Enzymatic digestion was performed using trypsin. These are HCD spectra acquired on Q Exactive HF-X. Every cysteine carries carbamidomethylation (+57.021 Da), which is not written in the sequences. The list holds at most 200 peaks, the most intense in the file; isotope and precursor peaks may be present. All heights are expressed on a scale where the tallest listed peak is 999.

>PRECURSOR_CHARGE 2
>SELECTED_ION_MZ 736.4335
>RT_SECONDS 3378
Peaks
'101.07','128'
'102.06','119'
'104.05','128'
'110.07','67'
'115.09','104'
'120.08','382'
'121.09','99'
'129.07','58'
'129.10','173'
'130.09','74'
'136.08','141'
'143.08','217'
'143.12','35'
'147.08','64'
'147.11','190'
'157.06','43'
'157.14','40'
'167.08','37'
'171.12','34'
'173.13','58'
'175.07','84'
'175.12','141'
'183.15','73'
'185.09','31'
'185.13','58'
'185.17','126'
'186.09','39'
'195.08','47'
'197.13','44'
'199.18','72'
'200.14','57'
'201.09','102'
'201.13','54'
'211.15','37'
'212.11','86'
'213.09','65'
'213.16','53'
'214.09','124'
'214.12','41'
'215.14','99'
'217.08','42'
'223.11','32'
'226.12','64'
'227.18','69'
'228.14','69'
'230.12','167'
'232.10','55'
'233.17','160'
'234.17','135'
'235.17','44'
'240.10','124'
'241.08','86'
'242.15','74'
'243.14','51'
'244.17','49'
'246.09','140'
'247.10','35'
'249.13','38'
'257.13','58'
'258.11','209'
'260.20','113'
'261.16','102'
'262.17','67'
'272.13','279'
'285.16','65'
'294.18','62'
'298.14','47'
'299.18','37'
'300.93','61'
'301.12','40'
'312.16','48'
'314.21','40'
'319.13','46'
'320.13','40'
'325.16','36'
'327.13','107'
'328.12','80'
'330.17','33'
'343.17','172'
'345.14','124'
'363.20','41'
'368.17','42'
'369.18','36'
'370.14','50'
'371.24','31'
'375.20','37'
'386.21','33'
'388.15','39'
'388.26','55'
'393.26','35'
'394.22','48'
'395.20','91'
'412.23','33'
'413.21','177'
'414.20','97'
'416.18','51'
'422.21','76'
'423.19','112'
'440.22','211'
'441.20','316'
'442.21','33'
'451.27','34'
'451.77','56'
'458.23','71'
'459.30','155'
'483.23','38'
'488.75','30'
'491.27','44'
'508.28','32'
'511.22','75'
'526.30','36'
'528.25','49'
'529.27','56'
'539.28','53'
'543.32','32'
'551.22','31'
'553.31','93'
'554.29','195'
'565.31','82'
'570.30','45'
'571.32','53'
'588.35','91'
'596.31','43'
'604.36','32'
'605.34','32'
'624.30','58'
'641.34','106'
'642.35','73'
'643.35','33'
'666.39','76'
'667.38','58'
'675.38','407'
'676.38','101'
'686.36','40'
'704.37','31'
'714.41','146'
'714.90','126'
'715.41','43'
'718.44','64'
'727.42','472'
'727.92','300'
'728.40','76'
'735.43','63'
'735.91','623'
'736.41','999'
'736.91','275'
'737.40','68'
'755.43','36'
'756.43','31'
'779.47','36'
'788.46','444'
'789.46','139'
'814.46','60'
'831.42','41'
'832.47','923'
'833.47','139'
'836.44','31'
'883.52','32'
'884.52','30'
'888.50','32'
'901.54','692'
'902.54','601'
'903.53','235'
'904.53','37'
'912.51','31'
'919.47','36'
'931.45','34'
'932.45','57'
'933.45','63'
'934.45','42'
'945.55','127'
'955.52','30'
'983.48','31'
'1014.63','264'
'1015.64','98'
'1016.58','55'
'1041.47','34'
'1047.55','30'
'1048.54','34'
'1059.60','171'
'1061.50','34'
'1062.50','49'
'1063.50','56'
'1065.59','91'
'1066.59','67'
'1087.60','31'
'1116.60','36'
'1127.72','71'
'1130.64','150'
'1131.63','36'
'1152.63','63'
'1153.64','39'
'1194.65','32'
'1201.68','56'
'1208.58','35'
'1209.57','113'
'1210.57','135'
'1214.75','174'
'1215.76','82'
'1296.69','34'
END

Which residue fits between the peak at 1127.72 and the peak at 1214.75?
Measured gap 87.03 versus residue mass 87.03: a match to serine (S).

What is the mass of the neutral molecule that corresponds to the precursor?
From (m/z − 1.00728) × 2 we get 1470.852 Da.

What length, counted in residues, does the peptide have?
Number of residues: 13.

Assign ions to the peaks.
- 101.07: a1
- 102.06: imm(E)
- 129.10: y1-18
- 130.09: y1-17
- 147.11: y1
- 230.12: a2
- 240.10: b2-18
- 241.08: b2-17
- 258.11: b2
- 260.20: y2
- 312.16: internal ESL-18
- 314.21: internal SLL
- 327.13: b3-18
- 328.12: b3-17
- 330.17: internal ESL
- 345.14: b3
- 371.24: y3-17
- 388.26: y3
- 416.18: internal SEAQ
- 440.22: b4-18
- 441.20: b4-17
- 442.21: b4-17 iso1
- 458.23: b4
- 459.30: y4
- 543.32: a5
- 553.31: b5-18
- 554.29: b5-17
- 571.32: b5
- 588.35: y5
- 666.39: b6-18
- 675.38: y6
- 676.38: y6 iso1
- 727.42: prec-18^2+
- 727.92: prec-18^2+ iso1
- 779.47: b7-18
- 788.46: y7
- 901.54: y8
- 902.54: y8 iso1
- 903.53: y8 iso2
- 904.53: y8 iso3
- 1014.63: y9
- 1015.64: y9 iso1
- 1127.72: y10
- 1194.65: b11-18
- 1214.75: y11
- 1215.76: y11 iso1

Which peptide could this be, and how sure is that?
QESLLLLSEAQLK
Estimated probability: 0.99
Likely co-fragmented peptide: AAEAANLPGLGDVFK/2 at m/z 736.90, with b2 143.08, b3 272.13, y2 294.18, b4 343.17, y3 393.26, b5 414.20, y4 508.28, b6 528.25, y5 565.31, b7 641.34, y8 832.47, y9 945.55, y10 1059.60, y11 1130.64, y12 1201.68